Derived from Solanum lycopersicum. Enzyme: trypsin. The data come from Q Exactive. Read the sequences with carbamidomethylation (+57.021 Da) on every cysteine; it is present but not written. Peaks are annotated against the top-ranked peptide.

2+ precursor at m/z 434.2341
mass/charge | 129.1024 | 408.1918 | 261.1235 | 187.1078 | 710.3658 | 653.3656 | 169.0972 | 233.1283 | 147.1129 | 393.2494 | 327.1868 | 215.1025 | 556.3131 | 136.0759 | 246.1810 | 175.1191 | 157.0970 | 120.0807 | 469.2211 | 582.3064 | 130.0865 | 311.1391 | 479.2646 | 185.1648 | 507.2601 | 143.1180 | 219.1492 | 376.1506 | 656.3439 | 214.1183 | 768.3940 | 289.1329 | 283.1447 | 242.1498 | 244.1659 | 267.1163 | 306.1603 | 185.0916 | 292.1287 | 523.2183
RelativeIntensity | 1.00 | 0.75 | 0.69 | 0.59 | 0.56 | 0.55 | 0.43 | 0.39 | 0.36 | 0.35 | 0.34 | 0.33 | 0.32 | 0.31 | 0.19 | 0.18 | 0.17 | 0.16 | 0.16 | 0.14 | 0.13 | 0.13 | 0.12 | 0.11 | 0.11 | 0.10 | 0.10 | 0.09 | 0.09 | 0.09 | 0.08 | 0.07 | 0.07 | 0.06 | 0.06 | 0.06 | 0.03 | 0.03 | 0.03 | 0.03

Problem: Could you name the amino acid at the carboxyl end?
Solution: Lysine, i.e. K.

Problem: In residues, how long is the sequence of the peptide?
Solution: Number of residues: 7.

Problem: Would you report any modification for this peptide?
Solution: Nope.

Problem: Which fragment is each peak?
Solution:
imm. F 120.08
y1-H2O 129.10
y1-NH3 130.09
imm. Y 136.08
y1 147.11
a2 187.11
b2 215.10
y2 246.18
y5++ 327.19
internal-DPY 376.15
y3 393.25
internal-PYF 408.19
internal-PYFV 507.26
internal-DPYF 523.22
y4 556.31
y5 653.37
y6 768.39

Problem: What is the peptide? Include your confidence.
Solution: VDPYFVK [high]

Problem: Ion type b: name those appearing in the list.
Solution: b2.

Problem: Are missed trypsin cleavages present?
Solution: None present.

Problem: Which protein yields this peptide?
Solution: UDP-arabinopyranose mutase (LOC101252141, A0A3Q7FL29), residues 318 to 324.